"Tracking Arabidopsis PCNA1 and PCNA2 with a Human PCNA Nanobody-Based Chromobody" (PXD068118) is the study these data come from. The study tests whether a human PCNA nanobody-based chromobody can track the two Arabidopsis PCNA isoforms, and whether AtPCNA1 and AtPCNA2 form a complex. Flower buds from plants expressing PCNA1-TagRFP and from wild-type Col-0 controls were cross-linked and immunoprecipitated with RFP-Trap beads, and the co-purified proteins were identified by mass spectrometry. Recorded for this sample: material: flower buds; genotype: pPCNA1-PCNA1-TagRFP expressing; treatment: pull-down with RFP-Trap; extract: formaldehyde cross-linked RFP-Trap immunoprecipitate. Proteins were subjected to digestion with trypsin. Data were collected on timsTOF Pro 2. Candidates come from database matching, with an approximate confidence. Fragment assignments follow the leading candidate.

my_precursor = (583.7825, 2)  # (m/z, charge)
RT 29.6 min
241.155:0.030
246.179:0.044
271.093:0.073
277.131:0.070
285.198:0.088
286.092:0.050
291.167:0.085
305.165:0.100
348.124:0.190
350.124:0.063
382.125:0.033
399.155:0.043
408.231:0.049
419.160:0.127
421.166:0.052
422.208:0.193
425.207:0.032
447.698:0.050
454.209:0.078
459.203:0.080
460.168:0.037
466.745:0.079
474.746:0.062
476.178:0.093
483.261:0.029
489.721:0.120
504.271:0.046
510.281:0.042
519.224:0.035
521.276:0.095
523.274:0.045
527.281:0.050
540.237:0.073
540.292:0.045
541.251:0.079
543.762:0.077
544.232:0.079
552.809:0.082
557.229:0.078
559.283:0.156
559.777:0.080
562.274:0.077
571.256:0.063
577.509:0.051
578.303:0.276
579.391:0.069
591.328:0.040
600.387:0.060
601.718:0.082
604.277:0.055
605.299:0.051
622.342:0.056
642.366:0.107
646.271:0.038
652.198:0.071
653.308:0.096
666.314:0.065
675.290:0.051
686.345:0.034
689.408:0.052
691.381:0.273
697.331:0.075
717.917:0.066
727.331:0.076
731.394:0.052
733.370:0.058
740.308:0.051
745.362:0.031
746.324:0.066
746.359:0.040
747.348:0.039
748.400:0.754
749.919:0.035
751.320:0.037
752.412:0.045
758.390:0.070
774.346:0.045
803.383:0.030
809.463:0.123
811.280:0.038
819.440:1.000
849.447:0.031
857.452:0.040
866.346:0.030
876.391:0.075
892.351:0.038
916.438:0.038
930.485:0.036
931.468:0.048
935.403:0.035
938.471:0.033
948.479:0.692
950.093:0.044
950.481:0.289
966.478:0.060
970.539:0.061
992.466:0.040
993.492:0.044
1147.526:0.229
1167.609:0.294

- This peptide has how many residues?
  It has 12 residues.

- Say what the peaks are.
  - y3, 291.167
- y4, 422.208
- y5, 521.276
- y6, 578.303
- y7, 691.381
- y8, 748.400
- y9, 819.440
- y10, 948.479
- y10^2, 474.746
- b3, 348.124
- b4, 419.160
- b5, 476.178
- b8, 745.362
- b9, 876.391
- y10-H2O, 930.485
- y10-NH3, 931.468
- b6-H2O, 571.256

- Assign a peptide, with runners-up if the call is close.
  SMEAGIGVMGSK
Match probability: 0.99